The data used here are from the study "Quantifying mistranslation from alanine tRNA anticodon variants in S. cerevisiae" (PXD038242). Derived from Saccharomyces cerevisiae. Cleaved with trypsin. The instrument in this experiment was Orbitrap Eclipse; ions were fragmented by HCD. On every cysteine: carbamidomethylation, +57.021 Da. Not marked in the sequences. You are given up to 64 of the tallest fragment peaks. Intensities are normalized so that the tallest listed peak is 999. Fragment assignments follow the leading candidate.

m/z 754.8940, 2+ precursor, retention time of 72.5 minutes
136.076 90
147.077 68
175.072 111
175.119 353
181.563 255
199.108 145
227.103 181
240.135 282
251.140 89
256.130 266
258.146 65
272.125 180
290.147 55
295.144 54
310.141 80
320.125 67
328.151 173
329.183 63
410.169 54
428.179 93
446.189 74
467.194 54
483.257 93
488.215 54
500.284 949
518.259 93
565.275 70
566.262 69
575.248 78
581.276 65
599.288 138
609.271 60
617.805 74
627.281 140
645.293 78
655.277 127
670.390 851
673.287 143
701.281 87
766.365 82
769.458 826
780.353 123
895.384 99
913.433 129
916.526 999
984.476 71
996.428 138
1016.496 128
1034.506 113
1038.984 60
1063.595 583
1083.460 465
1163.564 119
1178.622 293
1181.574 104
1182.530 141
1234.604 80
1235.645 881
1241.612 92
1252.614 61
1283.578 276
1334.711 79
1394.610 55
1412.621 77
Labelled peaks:
  175.12 y1 +R
  290.15 y2 +D
  500.28 y4 +PL
  670.39 y5 +K(ac)
  769.46 y6 +V
  916.53 y7 +F
  1063.60 y8 +F
  1178.62 y9 +D
  1235.65 y10 +G
  1334.71 y11 +V
  175.07 b2 +SS
  446.19 b5 +VGD
  483.26 y4-NH3
  256.13 b3-H2O
  428.18 b5-H2O
  575.25 b6-H2O
  147.08 a2
  272.13 int. VGD
  295.14 int. FF
  320.13 int. GDF
  410.17 int. DFF
  467.19 int. GDFF
Rank 1: SSVGDFFVK(ac)PLDR
Chance of being right: 99%
Runners-up: none close
Modified residues: acetylation on K9 | Formula: C69H105N17O21 | Calculated mass: 1507.7671 Da | Precursor error: +4.2 ppm | Backbone bonds with an ion: 10 of 12 | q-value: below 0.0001 | Source protein: Endoplasmic reticulum mannosyl-oligosaccharide 1,2-alpha-mannosidase (MNS1, P32906) | Species: Saccharomyces cerevisiae | Observed mass: 1507.773 Da | Residues whose order the peaks leave open: P10-L11